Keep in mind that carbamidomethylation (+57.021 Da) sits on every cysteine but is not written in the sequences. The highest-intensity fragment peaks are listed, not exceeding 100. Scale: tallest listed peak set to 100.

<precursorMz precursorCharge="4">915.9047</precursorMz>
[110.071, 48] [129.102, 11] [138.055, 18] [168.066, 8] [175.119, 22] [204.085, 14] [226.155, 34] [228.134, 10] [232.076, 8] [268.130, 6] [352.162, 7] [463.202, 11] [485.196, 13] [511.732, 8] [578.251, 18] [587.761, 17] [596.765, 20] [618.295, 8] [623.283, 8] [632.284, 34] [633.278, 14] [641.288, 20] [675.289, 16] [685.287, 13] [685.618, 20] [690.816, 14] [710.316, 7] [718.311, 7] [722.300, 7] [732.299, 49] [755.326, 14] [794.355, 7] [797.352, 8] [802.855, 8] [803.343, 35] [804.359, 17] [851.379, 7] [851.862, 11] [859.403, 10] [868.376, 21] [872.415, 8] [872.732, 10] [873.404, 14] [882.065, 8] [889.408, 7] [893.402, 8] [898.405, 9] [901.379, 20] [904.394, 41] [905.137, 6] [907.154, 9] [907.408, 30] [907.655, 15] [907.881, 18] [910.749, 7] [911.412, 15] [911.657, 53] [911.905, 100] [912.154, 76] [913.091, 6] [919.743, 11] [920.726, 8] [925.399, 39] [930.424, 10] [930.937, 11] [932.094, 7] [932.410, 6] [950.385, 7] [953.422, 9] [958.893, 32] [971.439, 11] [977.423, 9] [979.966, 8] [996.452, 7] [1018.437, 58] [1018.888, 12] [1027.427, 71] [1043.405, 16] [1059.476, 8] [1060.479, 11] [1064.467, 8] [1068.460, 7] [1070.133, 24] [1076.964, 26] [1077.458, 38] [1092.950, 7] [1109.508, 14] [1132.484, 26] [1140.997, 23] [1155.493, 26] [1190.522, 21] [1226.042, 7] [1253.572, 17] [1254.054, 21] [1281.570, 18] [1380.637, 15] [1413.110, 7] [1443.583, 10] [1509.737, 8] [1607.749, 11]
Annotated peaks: Imm-H at 110.071 | y1+ at 175.119 | int PK at 226.155 | int VQ at 228.134 | b2+ at 232.076 | int VHD at 352.162 | b11++ at 511.732 | y10++ at 578.251 | b13-H2O++ at 596.765 | b14-H2O++ at 632.284 | y11-H2O++ at 633.278 | b14++ at 641.288 | y5+ at 675.289 | y17+++ at 685.287 | y17+++ isotope at 685.618 | y18+++ at 718.311 | y12++ at 722.300 | y6+ at 732.299 | b8+ at 797.352 | y7+ at 803.343 | y22+++ at 851.379 | y14++ at 851.862 | y15++ at 901.379 | y8+ at 904.394 | b10-H2O+ at 907.408 | precursor-H2O++++ at 911.412 | precursor-NH3++++ at 911.657 | precursor-NH3++++ isotope at 911.905 | precursor-NH3++++ 2nd isotope at 912.154 | b26+++ at 919.743 | b19++ at 930.424 | y16-NH3++ at 950.385 | b27+++ at 953.422 | y16++ at 958.893 | b20++ at 979.966 | y9+ at 1018.437 | y17++ at 1027.427 | y18-NH3++ at 1068.460 | y18++ at 1076.964 | y18++ isotope at 1077.458 | b12+ at 1109.508 | y19-NH3++ at 1132.484 | y19++ at 1140.997 | y10+ at 1155.493 | y20++ at 1190.522 | y21++ at 1226.042 | b24++ at 1253.572 | b14+ at 1281.570 | b15+ at 1380.637 | y12+ at 1443.583
Likeliest peptide: CAPKPGAS[Formyl]AGPSTAVQVHDVCVCQHNTAGPNCER
Confidence in the match: weak
Could also be: CAPK[Formyl]PGASAGPSTAVQVHDVCVCQHNTAGPNCER (very weak)
Measured neutral mass: 3659.590 Da

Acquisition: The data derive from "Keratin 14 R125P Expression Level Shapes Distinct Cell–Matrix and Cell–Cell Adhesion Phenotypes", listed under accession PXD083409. Organism of origin: Homo sapiens. Sample conditions: material: integrin adhesion complexes from keratinocytes; time: 72 h culture; extract: DTBP-crosslinked integrin adhesion complex isolation, in-gel trypsin digestion. Proteolysis: trypsin. Instrument of acquisition: Q Exactive HF.